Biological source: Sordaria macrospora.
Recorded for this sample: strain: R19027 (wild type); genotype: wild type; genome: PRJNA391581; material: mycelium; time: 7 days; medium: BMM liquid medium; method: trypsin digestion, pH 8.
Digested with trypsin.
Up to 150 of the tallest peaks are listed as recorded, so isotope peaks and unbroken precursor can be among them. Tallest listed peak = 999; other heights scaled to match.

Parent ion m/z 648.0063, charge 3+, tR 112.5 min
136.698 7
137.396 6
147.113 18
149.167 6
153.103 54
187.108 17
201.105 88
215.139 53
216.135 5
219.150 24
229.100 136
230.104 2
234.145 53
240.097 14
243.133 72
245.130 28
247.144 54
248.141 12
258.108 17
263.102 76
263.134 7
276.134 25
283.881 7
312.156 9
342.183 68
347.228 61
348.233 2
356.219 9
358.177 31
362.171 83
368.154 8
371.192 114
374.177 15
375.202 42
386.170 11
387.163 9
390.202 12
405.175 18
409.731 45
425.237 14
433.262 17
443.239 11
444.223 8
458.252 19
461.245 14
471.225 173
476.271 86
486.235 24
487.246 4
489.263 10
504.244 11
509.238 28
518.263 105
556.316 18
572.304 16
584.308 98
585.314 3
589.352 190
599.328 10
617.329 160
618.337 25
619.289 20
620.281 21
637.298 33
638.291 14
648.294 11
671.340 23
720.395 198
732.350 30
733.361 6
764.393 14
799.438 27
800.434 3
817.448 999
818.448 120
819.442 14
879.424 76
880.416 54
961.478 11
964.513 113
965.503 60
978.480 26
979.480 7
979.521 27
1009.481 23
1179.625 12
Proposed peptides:
1) LEQFVFDVFPMIELSK: 0.99
Elemental formula: C93H140N18O25S | Backbone bonds with an ion: 14 of 15 | From protein: UDP-N-acetylglucosamine diphosphorylase (SMACR_12608, A0A8S9A7S6) | Species: Sordaria macrospora | Order taken from the database: L1-E2
What each peak is: y1 = 147.113; int PM-CO = 201.105; a2 = 215.139; y2-H2O = 216.135; int FV-CO = 219.150; int PM = 229.100; int PM isotope = 230.104; y2 = 234.145; int EQ-H2O = 240.097; b2 = 243.133; int FP = 245.130; int FV = 247.144; int QF-CO = 248.141; int EQ = 258.108; int FD = 263.102; int QF = 276.134; int PMI = 342.183; y3 = 347.228; y3 isotope = 348.233; int IEL = 356.219; int VFD = 362.171; b3 = 371.192; int MIE = 374.177; int QFV = 375.202; int EQF-H2O = 387.163; int EQF = 405.175; int PMIE = 471.225; y4 = 476.271; int EQFV = 504.244; int FVFD = 509.238; b4 = 518.263; int PMIEL = 584.308; int PMIEL isotope = 585.314; y5 = 589.352; b5 = 617.329; b5 isotope = 618.337; int PMIELS = 671.340; y6 = 720.395; b6 = 764.393; y7-H2O = 799.438; y7-H2O isotope = 800.434; y7 = 817.448; y7 isotope = 818.448; b7 = 879.424; y8 = 964.513